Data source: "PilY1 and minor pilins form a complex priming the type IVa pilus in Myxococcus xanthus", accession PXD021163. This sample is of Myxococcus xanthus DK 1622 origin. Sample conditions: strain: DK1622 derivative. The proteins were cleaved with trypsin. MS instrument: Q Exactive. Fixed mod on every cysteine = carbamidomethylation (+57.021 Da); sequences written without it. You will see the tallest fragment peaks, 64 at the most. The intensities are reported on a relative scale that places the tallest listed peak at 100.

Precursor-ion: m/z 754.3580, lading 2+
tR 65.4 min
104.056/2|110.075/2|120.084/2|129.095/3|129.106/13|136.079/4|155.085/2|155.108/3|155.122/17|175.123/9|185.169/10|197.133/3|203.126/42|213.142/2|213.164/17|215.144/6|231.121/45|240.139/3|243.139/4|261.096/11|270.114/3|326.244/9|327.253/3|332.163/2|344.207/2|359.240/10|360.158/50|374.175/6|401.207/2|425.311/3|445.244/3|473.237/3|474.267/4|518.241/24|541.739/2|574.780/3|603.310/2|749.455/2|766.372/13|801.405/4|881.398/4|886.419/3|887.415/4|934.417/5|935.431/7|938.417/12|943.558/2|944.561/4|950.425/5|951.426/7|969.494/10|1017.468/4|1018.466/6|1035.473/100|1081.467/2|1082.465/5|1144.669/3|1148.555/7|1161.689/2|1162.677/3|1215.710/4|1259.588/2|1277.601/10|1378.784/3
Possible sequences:
1. VMELPGDYEDLAR (99%)
Chemical formula: C65H102N16O23S | Theoretical neutral mass: 1506.7024 Da | Matched intensity: 46% | Backbone bonds with an ion: 9 of 12 | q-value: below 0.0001 | Protein match: Adenylosuccinate synthetase (purA, Q1D936) | Position in protein: 360-372 | Species: Myxococcus xanthus | Order taken from the database: V1-M2, L11-R13
Annotated peaks: 332.163 [a3], 359.240 [y3], 360.158 [b3], 374.175 [int. MEL], 445.244 [a4], 473.237 [b4], 474.267 [y4], 518.241 [y9^2], 574.780 [y10^2], 603.310 [y5], 766.372 [y6], 881.398 [y7], 938.417 [y8], 1017.468 [y9-18], 1035.473 [y9], 1148.555 [y10], 1259.588 [y11-18], 1277.601 [y11]